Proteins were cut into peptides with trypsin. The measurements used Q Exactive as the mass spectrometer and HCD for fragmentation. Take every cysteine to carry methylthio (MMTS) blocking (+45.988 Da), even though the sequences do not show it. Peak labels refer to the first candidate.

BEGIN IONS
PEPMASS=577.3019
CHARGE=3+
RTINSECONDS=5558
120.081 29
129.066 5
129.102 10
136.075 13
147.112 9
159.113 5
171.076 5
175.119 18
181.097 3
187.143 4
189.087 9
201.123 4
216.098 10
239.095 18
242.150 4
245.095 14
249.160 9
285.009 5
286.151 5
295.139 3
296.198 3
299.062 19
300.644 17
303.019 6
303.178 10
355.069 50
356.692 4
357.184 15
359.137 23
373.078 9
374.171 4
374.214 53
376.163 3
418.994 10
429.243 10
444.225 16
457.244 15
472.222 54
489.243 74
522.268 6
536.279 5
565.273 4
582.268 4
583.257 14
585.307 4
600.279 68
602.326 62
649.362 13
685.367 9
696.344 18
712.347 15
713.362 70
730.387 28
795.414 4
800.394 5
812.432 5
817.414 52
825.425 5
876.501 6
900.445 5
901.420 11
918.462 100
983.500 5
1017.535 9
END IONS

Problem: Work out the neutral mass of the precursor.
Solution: Result 1728.884 Da; calc: (m/z − 1.00728) × 3.

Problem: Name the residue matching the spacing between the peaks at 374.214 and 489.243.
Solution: Here the gap is 115.029, a match for aspartate (D) with its residue mass of 115.027.

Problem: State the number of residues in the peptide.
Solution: Length: 15 residues.

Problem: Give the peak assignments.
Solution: 171.076: int(TS-H2O), 175.119: y_1, 181.097: b_2-CH4SO, 189.087: int(TS), 201.123: int(VT), 216.098: int(SQ), 242.150: int(IQ), 245.095: b_2, 286.151: y_2-NH3, 295.139: b_3-CH4SO, 303.178: y_2, 356.692: y_6-H2O++, 357.184: y_3-NH3, 359.137: b_3, 374.214: y_3, 444.225: a_4, 472.222: b_4, 489.243: y_4, 536.279: b_5-CH4SO, 582.268: b_5-H2O, 583.257: b_5-NH3, 600.279: b_5, 602.326: y_5, 649.362: b_6-CH4SO, 685.367: a_6, 696.344: b_6-NH3, 713.362: b_6, 730.387: y_6, 800.394: y_7-NH3, 812.432: b_7, 817.414: y_7, 900.445: y_8-H2O, 918.462: y_8, 1017.535: y_9

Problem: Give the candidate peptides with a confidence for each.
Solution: PM(+15.99)NIQLVTSQIDAQR - 95%

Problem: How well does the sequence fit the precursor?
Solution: Taking 577.3016 as the calculated m/z, the error equals +0.6 ppm.